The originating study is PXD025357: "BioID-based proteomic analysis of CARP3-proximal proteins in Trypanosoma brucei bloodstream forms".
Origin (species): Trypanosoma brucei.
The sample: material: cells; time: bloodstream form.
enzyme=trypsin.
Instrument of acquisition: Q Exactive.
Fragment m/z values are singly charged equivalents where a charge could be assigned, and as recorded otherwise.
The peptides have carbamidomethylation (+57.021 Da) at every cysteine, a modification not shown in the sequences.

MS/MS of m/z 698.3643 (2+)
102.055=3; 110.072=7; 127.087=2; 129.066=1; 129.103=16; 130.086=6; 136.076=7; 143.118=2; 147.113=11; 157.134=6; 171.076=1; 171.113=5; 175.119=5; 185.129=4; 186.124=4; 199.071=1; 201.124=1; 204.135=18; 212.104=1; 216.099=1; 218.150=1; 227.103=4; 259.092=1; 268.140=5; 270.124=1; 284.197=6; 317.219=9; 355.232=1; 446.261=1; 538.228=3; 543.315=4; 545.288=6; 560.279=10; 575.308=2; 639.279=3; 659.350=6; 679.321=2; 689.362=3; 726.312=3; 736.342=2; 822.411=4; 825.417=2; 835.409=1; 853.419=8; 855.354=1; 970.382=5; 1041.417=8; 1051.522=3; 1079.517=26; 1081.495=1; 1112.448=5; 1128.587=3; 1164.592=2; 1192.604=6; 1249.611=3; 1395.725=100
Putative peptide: [-17.0265]-QRPGVSGTSPELGK [90%]
Modifications: cyclisation to pyroglutamate on the N-terminus
Elemental formula: C59H98N18O21
Theoretical neutral mass: 1394.7154 Da
Explained intensity: 66%
Bond coverage: 6 of 13
Taxon: Trypanosoma brucei
Measured neutral mass: 1394.714 Da
Order not shown by the fragments: Q1-R2, P3-S9
Assignments: [(1395.725, "precursor"), (1079.517, "b(11)"), (204.135, "y(2)"), (129.103, "y(1)-H2O"), (147.113, "y(1)"), (317.219, "y(3)"), (853.419, "b(9)"), (1192.604, "b(12)"), (130.086, "y(1)-NH3"), (268.140, "b(2)"), (543.315, "y(5)"), (186.124, "y(2)-H2O"), (1051.522, "a(11)"), (102.055, "Imm-E"), (1249.611, "b(13)"), (689.362, "precursor-H2O++"), (1128.587, "y(12)"), (446.261, "y(4)"), (835.409, "b(9)-H2O")]